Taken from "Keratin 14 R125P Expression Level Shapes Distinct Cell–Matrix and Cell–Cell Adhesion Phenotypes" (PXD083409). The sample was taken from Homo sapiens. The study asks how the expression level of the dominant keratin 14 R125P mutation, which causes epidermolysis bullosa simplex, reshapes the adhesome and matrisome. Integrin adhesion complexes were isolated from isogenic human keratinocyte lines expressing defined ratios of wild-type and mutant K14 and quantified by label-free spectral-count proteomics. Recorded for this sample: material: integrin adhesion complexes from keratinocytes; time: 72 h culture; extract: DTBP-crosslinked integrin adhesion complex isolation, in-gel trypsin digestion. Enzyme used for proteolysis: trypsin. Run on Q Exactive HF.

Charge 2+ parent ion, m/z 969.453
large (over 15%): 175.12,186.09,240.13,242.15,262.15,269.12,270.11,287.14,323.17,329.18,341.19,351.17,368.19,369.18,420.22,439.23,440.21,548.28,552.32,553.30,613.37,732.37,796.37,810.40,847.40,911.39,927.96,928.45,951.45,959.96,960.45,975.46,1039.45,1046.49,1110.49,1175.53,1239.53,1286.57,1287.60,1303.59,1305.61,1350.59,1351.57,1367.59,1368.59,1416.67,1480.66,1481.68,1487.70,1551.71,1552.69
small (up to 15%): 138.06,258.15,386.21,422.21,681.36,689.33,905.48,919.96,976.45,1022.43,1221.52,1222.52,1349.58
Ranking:
- QGTVALQEAQDTM(+15.99)QGTSR as its M+1 isotope (90%)
Intensity explained: 69%
Bond coverage: 13 of 17
From protein: Laminin subunit beta-3 (LAMB3, Q13751)
Location: 989-1006
Organism: Homo sapiens
Neutral mass: 1936.891 Da (M+1 peak)
Residues whose order the peaks leave open: Q1-G2, A5-L6, T12-M13, G15-T16
Annotation:
175.12 y1
186.09 b2
240.13 internal GTV-H2O
242.15 internal LQ
258.15 internal GTV
262.15 y2
269.12 b3-H2O
270.11 b3-NH3
287.14 b3
329.18 internal GTVA
368.19 b4-H2O
369.18 b4-NH3
386.21 b4
420.22 y4
439.23 b5-H2O
440.21 b5-NH3
548.28 y5
552.32 b6-H2O
553.30 b6-NH3
681.36 b7-NH3
732.37 y7-CH4SO
796.37 y7
810.40 b8-NH3
847.40 y8-CH4SO
911.39 y8
959.96 prec-H2O²⁺
960.45 prec-NH3²⁺
1022.43 y9-NH3
1039.45 y9
1046.49 y10-CH4SO
1110.49 y10
1175.53 y11-CH4SO
1221.52 y11-H2O
1222.52 y11-H2O+i
1239.53 y11
1303.59 y12-CH4SO
1349.58 y12-H2O
1350.59 y12-H2O+i
1367.59 y12
1368.59 y12+i
1551.71 y14